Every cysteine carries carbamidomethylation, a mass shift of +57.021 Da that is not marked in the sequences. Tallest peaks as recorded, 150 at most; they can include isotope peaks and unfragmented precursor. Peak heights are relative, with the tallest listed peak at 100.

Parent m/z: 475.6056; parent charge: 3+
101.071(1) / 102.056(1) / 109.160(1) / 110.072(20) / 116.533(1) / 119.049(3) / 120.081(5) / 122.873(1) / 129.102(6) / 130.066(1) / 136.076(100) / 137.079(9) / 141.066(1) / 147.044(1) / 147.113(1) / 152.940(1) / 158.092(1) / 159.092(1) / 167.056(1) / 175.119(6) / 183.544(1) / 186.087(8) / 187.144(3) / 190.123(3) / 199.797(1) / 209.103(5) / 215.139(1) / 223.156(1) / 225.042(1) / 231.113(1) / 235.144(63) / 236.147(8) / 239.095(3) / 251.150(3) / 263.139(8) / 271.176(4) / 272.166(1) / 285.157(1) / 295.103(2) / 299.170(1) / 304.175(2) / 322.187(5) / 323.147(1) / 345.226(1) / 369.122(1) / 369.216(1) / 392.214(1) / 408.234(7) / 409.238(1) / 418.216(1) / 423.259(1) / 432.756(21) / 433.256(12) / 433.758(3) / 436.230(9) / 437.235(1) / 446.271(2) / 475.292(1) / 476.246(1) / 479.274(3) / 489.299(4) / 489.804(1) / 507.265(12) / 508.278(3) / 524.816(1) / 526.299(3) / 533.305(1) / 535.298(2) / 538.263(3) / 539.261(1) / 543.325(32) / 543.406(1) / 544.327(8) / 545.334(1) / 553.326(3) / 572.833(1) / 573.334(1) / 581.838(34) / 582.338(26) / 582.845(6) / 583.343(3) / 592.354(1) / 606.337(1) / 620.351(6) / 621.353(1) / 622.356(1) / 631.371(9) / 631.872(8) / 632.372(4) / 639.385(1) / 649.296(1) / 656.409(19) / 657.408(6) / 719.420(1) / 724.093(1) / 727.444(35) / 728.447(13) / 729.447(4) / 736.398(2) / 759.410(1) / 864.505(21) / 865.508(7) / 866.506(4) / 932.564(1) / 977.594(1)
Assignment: YVGGALHALPTGLR
Reliability: 99%
Elemental formula: C65H105N19O17
Share of listed intensity explained: 83%
Protein: Protoporphyrinogen oxidase (PPOX, P50336)
Measured neutral mass: 1423.795 Da
Stretches of unproven order: G12-L13
Annotation:
m/z 110.07: immonium H
m/z 136.08: immonium Y
m/z 137.08: immonium Y isotope
m/z 158.09: y1-17
m/z 175.12: y1
m/z 186.09: internal-GGA
m/z 209.10: internal-HA
m/z 223.16: internal-LH-28
m/z 235.14: a2
m/z 236.15: a2 isotope
m/z 251.15: internal-LH
m/z 263.14: b2
m/z 271.18: y2-17
m/z 272.17: y5(2+)
m/z 285.16: internal-VGGA
m/z 299.17: internal-GGAL
m/z 322.19: internal-ALH
m/z 345.23: y3
m/z 369.22: internal-LPTG
m/z 432.76: y8(2+)
m/z 433.26: y8(2+) isotope
m/z 433.76: y8(2+) 2nd isotope
m/z 446.27: y4
m/z 489.30: y9(2+)
m/z 489.80: y9(2+) isotope
m/z 524.82: y10(2+)
m/z 526.30: y5-17
m/z 543.33: y5
m/z 544.33: y5 isotope
m/z 545.33: y5 2nd isotope
m/z 553.33: y11(2+)
m/z 572.83: y12-18(2+)
m/z 573.33: y12-18(2+) isotope
m/z 581.84: y12(2+)
m/z 582.34: y12(2+) isotope
m/z 582.85: y12(2+) 2nd isotope
m/z 583.34: y12(2+) 3rd isotope
m/z 631.37: y13(2+)
m/z 631.87: y13(2+) isotope
m/z 632.37: y13(2+) 2nd isotope
m/z 639.39: y6-17
m/z 656.41: y6
m/z 657.41: y6 isotope
m/z 727.44: y7
m/z 728.45: y7 isotope
m/z 729.45: y7 2nd isotope
m/z 864.51: y8
m/z 865.51: y8 isotope
m/z 866.51: y8 2nd isotope
m/z 977.59: y9

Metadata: Material from Homo sapiens was analysed. The sample: run type: fraction series; strain: Hep3B; material: cells; health: hepatocellular carcinoma; method: Q Exactive, data-dependent LC-MS/MS; fraction: fraction 15. The technique used to fragment the peptides was HCD.